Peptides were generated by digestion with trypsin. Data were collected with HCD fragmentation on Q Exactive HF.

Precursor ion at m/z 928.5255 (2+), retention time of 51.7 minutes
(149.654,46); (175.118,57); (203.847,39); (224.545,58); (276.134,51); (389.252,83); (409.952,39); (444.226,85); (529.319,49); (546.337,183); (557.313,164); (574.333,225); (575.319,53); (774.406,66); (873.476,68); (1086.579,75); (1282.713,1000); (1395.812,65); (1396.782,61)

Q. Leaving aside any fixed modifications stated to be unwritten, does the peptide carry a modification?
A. Modifications to report: none.

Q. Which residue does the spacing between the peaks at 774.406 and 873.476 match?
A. That is a gap of 99.070, so it matches valine (V) (residue mass 99.068).

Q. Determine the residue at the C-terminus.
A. Arginine, symbol R.

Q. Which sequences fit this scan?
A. KGFQLPVNVVAQADLTR 0.99

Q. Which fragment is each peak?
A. 175.118 is y1, 389.252 is y3, 575.319 is y5, 774.406 is y7, 873.476 is y8, 1086.579 is y10, 1282.713 is y12, 1395.812 is y13, 574.333 is b5, 444.226 is b4-NH3, 557.313 is b5-NH3, 546.337 is a5, 276.134 is internal-FQ

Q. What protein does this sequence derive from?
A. Large ribosomal subunit protein uL4 C-terminal domain-containing protein (SMACR_02606, A0A8S9A057), residues 271 to 287.